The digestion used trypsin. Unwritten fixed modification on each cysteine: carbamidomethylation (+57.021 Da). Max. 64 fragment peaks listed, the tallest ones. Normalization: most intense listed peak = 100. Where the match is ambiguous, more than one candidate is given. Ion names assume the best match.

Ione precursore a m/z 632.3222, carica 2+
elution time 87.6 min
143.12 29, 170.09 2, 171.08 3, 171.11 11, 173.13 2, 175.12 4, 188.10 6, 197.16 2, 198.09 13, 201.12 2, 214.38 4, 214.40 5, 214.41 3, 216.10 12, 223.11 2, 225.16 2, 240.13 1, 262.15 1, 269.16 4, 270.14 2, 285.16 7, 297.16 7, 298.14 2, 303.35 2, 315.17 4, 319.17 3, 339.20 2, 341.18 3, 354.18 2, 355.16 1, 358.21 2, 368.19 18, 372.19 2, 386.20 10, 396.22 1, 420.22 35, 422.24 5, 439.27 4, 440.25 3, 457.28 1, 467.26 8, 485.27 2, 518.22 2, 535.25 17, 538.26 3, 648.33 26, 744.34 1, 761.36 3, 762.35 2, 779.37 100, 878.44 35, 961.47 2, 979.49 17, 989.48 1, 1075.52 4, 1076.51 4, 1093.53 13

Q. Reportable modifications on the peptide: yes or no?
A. No, none.

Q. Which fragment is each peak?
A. 143.12 (a2) | 171.11 (b2) | 173.13 (internal-TV-28) | 175.12 (y1) | 188.10 (internal-NT-28) | 198.09 (internal-NT-18) | 201.12 (internal-TV) | 216.10 (internal-NT) | 262.15 (y2) | 285.16 (b3) | 297.16 (internal-NTV-18) | 315.17 (internal-NTV) | 319.17 (y3) | 358.21 (a4) | 368.19 (b4-18) | 386.20 (b4) | 420.22 (y4) | 457.28 (a5) | 467.26 (b5-18) | 485.27 (b5) | 518.22 (y5-17) | 535.25 (y5) | 538.26 (y10-18(2+)) | 648.33 (y6) | 761.36 (y7-18) | 762.35 (y7-17) | 779.37 (y7) | 878.44 (y8) | 961.47 (y9-18) | 979.49 (y9) | 1075.52 (y10-18) | 1076.51 (y10-17) | 1093.53 (y10)

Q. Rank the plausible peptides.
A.
1) GINTVMLDTGSR (0.99)

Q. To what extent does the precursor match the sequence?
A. The computed m/z is 632.3217; the error is therefore +0.8 ppm.

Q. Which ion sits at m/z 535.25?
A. The signal at m/z 535.25 corresponds to y5, namely the last 5 residues (DTGSR), charge 1+.

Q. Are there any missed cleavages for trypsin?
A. Count: 0.

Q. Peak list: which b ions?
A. b2, b3, b4 and b5.